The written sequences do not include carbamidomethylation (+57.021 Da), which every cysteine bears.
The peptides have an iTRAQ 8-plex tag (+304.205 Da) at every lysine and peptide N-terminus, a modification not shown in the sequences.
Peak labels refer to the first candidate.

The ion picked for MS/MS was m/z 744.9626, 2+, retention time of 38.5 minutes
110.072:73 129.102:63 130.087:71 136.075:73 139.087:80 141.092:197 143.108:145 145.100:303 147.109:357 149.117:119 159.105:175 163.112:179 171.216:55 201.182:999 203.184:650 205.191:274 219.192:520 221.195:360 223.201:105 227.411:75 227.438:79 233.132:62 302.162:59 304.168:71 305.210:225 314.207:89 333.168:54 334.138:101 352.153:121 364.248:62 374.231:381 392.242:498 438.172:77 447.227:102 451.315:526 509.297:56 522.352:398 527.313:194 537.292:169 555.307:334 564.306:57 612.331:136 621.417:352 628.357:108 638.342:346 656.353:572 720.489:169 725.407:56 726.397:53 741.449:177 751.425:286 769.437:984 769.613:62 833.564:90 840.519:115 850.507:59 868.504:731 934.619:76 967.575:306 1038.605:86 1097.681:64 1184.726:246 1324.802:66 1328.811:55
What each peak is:
  451.315 y1
  522.352 y2
  621.417 y3
  720.489 y4
  833.564 y5
  934.619 y6
  1097.681 y7
  392.242 b1
  555.307 b2
  656.353 b3
  769.437 b4
  868.504 b5
  967.575 b6
  1038.605 b7
  537.292 b2-H2O
  638.342 b3-H2O
  751.425 b4-H2O
  364.248 a1
  527.313 a2
  628.357 a3
  314.207 internal TLV
  136.075 imm. Y
  305.210 cleaved tag
Best candidate: SYTLVVAK
Match confidence: very high, 99%
Alternative assignments: n/a
Elemental formula: C55[13C]14H117N15[15N]2O18
Calculated mass: 1487.9173 Da
Mass error: -4.5 ppm
Intensity explained: 49%
Backbone bonds with an ion: 7 of 7
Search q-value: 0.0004
Measured neutral mass: 1487.911 Da
Stretches of unproven order: none

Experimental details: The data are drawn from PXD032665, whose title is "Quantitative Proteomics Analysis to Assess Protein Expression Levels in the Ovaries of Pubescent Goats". Organism(s): Capra hircus. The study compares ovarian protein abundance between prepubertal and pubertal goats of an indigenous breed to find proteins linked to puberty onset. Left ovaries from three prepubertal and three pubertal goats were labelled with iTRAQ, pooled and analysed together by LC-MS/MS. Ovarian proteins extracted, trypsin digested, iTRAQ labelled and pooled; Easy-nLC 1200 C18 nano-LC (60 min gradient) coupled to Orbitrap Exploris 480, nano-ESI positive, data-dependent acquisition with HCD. Recorded for this sample: strain: Anhui white goat; material: ovary; itraq mix: prepubertal and pubertal ovaries. For digestion, trypsin was used.